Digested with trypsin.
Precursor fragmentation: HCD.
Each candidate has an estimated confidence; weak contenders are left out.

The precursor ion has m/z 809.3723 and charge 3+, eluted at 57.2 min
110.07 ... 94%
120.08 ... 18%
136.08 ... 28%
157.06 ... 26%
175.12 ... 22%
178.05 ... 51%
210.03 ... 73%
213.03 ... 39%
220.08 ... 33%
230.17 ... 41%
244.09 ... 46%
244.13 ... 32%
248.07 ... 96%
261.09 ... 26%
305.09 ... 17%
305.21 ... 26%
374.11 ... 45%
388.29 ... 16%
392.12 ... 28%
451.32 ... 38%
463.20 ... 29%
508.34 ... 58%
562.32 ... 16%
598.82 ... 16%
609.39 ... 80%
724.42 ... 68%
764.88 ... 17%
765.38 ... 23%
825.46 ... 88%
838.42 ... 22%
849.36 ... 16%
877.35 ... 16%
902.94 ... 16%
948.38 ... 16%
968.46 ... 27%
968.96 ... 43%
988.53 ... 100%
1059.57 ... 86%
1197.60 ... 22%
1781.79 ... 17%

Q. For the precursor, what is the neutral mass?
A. 2425.095 Da = 3 × (m/z − 1.00728).

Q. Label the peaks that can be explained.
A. y1 +K[TMTpro] (451.32), y2 +G (508.34), y3 +T (609.39), y4 +D (724.42), y5 +T (825.46), y6 +Y (988.53), y7 +A (1059.57), y8^2 +H (598.82), y12^2 (764.88), y13^2 +F (838.42), y14^2 +E (902.94), y15^2 +M (968.46), b2 +SC[Carbamidomethyl] (248.07), b4 +SG (392.12), b4-18 (374.11), a2 (220.08), internal SGV (244.13), internal ME (261.09), internal C[Carbamidomethyl]SG (305.09), immonium H (110.07), immonium F (120.08), immonium Y (136.08), tag ion (305.21), y12^2 13C (765.38), y15^2 13C (968.96)

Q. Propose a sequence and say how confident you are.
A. SC[Carbamidomethyl]SGVMEFSTSGHAYTDTGK[TMTpro], very strong, 99%

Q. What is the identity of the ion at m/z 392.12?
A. Ion b4 is the peak at m/z 392.12: the first 4 residues (SCSG), charge 1+.

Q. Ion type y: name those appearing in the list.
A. y1, y2, y3, y4, y5, y6, y7, y8, y12, y13, y14 and y15.